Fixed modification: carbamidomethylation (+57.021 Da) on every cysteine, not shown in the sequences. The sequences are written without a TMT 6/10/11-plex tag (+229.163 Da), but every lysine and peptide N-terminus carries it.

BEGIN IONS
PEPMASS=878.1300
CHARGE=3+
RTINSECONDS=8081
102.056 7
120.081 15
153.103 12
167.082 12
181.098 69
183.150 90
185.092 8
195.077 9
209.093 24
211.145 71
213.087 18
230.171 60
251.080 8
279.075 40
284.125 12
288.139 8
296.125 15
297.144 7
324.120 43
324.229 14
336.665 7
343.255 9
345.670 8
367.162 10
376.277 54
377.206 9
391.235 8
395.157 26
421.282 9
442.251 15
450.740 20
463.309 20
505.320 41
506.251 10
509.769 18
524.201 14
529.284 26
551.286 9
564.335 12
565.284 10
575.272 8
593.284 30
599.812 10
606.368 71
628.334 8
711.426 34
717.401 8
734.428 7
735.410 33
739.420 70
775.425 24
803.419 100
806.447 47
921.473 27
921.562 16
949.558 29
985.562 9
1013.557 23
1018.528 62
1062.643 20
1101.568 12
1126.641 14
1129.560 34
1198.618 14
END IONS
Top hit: M(ox)ESPIPILPLPT(ph)PDAETEK, confident
Mods: oxidation on M1 and phosphorylation on T12
Molecular formula: C109[13C]8H193N22[15N]2O39PS
Calculated monoisotopic mass: 2631.3524 Da
Precursor error: +6.0 ppm
Matched intensity: 57%
Bond coverage: 13 of 18
Neutral mass: 2631.368 Da
Fragment annotation: {"376.277": "y1", "505.320": "y2", "606.368": "y3", "735.410": "y4", "806.447": "y5", "921.473": "y6", "1018.528": "y7", "509.769": "y7 2+", "377.206": "b1", "506.251": "b2", "593.284": "b3", "803.419": "b5", "1013.557": "b7", "1126.641": "b8", "717.401": "y4-H2O", "1101.568": "y8-H3PO4", "551.286": "y8-H3PO4 2+", "1198.618": "y9-H3PO4", "599.812": "y9-H3PO4 2+", "442.251": "b2-CH4SO", "529.284": "b3-CH4SO", "575.272": "b3-H2O", "739.420": "b5-CH4SO", "949.558": "b7-CH4SO", "1062.643": "b8-CH4SO", "565.284": "a3", "775.425": "a5", "985.562": "a7", "284.125": "int. PDA", "324.229": "int. IPI", "421.282": "int. PIPI", "102.056": "E immonium", "230.171": "tag ion"}

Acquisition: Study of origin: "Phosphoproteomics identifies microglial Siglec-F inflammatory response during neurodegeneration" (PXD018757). Organism(s): Mus musculus. Conditions of this sample: method: TMT labelled, phosphopeptide enrichment, LC-MS/MS. Digestion was done with trypsin. MS/MS fragmentation: HCD.